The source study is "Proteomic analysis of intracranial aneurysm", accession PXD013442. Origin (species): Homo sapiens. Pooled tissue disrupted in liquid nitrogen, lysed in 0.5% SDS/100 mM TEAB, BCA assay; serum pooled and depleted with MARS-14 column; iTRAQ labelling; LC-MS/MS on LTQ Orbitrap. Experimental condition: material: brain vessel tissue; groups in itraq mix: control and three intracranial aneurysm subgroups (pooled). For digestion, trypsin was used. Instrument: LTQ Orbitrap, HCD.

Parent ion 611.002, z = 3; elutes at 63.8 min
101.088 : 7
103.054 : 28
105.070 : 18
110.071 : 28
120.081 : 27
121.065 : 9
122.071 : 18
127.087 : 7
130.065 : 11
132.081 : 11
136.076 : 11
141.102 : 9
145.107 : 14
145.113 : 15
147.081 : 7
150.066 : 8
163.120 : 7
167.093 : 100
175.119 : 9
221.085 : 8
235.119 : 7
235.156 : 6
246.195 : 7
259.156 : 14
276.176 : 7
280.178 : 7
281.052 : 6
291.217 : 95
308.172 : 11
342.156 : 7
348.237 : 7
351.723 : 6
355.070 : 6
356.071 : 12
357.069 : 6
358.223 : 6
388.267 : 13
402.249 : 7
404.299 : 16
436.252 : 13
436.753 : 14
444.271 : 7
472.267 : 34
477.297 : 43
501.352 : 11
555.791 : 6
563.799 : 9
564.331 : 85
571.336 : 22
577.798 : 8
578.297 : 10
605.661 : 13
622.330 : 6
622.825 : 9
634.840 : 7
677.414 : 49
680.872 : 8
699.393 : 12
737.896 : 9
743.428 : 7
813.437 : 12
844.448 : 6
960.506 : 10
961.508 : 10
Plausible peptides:
1. [iTRAQ4plex]-NVNVQNFH[Carbamidomethyl]ISWK[iTRAQ4plex] (fairly confident, 90%)
Formula: C78[13C]6H127N23[15N]2O21
Explained intensity: 52%
Cleavages seen: 11 of 11
Protein: Alpha-actinin-4 (ACTN4, O43707)
Protein positions: 182-193
Organism: Homo sapiens
Annotated peaks: 291.217 (y_1) | 564.331 (y_3) | 677.414 (y_4) | 477.297 (y_2) | 472.267 (b_3) | 110.071 (immonium H) | 120.081 (immonium F) | 571.336 (b_4) | 436.753 (y_5++ M+1) | 259.156 (b_1) | 436.252 (y_5++) | 813.437 (b_6) | 699.393 (b_5) | 308.172 (int H[Carbamidomethyl]I) | 578.297 (b_8++ M+1) | 961.508 (b_7 M+1) | 960.506 (b_7) | 577.798 (b_8++) | 280.178 (int H[Carbamidomethyl]I-CO) | 342.156 (int FH[Carbamidomethyl]) | 444.271 (a_3) | 358.223 (b_2) | 622.330 (y_8-NH3++)